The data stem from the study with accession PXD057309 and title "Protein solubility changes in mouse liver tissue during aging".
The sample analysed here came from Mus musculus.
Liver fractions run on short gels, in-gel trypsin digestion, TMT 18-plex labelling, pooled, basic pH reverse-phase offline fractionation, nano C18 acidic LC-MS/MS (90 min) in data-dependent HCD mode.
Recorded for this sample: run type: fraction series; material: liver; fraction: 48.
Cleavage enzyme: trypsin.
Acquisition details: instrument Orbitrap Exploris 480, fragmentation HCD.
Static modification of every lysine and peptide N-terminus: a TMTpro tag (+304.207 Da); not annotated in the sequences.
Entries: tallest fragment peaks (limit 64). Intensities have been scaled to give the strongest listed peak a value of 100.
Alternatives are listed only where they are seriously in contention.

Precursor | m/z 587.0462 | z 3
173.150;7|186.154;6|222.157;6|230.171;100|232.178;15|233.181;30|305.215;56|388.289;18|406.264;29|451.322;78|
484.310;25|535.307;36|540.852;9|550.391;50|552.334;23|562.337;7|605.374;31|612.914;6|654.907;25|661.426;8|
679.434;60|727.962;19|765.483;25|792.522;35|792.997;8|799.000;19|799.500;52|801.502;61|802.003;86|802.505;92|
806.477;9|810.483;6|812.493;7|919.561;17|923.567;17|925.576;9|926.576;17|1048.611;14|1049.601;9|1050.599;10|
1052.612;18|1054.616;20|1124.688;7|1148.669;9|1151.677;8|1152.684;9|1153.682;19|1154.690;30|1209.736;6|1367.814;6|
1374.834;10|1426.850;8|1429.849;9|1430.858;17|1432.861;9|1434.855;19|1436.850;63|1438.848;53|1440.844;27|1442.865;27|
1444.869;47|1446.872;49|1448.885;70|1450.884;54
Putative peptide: TEKIEVK, 0.99
Modified residues: only the fixed ones; Elemental formula: C61[13C]21H142N12[15N]6O22; Error: +5.4 ppm; Intensity explained: 26%; Protein match: Large ribosomal subunit protein mL39 (Mrpl39, Q9JKF7); Position in protein: 59-65; Organism: Mus musculus
Interpreted peaks: 451.32 is y1 | 679.43 is y3 | 305.22 is whole tag | 550.39 is y2 | 535.31 is b2 | 792.52 is y4 | 605.37 is b5++ | 406.26 is b1 | 654.91 is b6++ | 484.31 is b3++ | 540.85 is b4++ | 661.43 is y3-H2O | 612.91 is y5++ | 1209.74 is b5